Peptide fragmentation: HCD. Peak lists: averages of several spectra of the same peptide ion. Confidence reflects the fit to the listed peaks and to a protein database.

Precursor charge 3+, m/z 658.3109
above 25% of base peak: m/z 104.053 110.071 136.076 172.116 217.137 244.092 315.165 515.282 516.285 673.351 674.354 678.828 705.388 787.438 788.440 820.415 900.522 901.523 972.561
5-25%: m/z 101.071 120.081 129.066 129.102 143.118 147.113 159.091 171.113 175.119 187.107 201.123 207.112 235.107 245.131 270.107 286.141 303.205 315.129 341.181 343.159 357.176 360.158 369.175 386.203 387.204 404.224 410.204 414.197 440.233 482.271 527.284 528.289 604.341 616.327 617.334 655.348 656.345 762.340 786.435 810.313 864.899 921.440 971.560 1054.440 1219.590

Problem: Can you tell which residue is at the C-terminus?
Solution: Arginine, written R.

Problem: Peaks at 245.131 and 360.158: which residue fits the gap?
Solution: The spacing of 115.027 matches aspartate (D), whose residue mass is 115.027.

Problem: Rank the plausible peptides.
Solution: MLDAWHGENVDTSLTQR
Certainty: very high, 99%
Alternatives: none found

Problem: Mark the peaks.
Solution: a2 at 217.137, Imm-M at 104.053, y7 at 820.415, y6 at 705.388, Imm-H at 110.071, y12++ at 678.828, y5 at 604.341, y11 at 1219.590, y1 at 175.119, y15++ at 864.899, y3 at 404.224, b2 at 245.131, int. ENV at 343.159, Imm-W at 159.091, Imm-Q at 101.071, b9 at 1054.440, b3 at 360.158, y16++ at 921.440

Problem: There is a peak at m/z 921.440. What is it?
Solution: It is y16++ at m/z 921.440: the last 16 residues (LDAWHGENVDTSLTQR), charge 2+.

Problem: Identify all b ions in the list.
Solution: b2, b3 and b9.

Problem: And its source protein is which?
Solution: 2-dehydro-3-deoxygluconokinase (kdgK, P37647), residues 63 to 79.

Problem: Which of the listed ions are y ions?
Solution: y1, y3, y5, y6, y7, y11, y12, y15 and y16.